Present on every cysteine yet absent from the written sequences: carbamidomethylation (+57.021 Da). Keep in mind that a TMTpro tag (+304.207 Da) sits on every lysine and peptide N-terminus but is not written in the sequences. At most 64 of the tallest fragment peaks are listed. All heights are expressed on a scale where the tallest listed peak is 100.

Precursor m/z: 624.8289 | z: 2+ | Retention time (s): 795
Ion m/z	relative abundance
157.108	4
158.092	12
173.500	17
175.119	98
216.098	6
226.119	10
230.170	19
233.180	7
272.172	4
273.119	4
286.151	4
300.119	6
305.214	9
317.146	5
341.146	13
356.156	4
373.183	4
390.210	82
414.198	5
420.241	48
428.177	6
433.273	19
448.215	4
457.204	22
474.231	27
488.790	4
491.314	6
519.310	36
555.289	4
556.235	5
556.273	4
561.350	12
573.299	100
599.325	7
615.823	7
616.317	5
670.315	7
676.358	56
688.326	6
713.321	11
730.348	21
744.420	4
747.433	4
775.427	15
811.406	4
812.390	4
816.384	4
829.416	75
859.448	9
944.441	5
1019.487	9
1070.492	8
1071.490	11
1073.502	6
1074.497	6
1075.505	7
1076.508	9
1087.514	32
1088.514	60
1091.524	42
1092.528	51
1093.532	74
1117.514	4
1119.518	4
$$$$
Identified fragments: 175.119 y1 +R, 474.231 y4 +PSD, 573.299 y5 +V, 688.326 y6 +D, 816.384 y7 +Q, 433.273 b1 +Q, 676.358 b3 +QD, 775.427 b4 +V, 157.108 y1-H2O, 158.092 y1-NH3, 273.119 y2-NH3, 457.204 y4-NH3, 555.289 y5-H2O, 556.273 y5-NH3, 670.315 y6-H2O, 747.433 a4, 615.823 p-H2O^2, 616.317 p-NH3^2, 300.119 int(PSD), 305.214 cleaved tag
Interpretation: QQDVPSDR
How sure: firm
Mods: only the fixed ones
Calculated mass: 1247.6431 Da
Precursor error: +0.1 ppm
Share of listed intensity explained: 35%
Backbone bonds with an ion: 5 of 7
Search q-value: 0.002
Source protein: Hamartin (Tsc1, Q9Z136)
Residues: 435-442
Observed mass: 1247.643 Da
Residues the ladder does not order: P5-D7

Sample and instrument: Material from Rattus norvegicus was analysed. Whole brain lysed in urea, Lys-C and trypsin digestion, 11-plex or 16-plex TMT labelling, offline basic reversed-phase fractionation, acidic LC-MS/MS on Orbitrap Fusion. Sample details: material: whole brain. Proteolytic enzyme: trypsin. Which instrument and fragmentation? Orbitrap Fusion and HCD.